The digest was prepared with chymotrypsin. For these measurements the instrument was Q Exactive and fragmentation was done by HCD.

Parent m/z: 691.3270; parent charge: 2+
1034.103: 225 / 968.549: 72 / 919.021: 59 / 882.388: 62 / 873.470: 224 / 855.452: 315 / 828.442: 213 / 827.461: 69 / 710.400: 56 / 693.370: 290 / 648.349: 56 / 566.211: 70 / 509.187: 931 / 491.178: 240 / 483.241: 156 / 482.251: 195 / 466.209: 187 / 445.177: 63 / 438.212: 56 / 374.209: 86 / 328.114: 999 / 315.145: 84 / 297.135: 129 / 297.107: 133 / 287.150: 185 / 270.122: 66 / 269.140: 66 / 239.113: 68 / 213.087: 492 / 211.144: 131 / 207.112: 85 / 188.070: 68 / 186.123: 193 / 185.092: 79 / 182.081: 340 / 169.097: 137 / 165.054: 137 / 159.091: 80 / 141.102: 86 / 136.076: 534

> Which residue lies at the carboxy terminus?
Y, tyrosine.

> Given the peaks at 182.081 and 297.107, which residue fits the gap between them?
Observed difference: 115.026. Matching residue: aspartate (D). Residue mass: 115.027.

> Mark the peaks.
- y1, 182.081
- y2, 297.107
- y4, 509.187
- y7, 882.388
- b2, 315.145
- b5, 710.400
- y4-H2O, 491.178
- b2-H2O, 297.135
- b3-H2O, 482.251
- b5-NH3, 693.370
- b6-H2O, 855.452
- a2, 287.150
- internal-PD-CO, 185.092
- internal-PL, 211.144
- internal-PD, 213.087
- internal-PDD, 328.114
- internal-PLY, 374.209
- immonium Y, 136.076
- immonium W, 159.091

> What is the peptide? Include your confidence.
QWK(+57.02)PLYPDDY, 0.90

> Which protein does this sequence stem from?
ADAMTS-like protein 2 (Adamtsl2, Q7TSK7), residues 131 to 140.

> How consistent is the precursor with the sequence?
The m/z should be 691.3248 in theory, so the error is +3.2 ppm.

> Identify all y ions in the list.
y1, y2, y4 and y7.

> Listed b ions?
b2 and b5.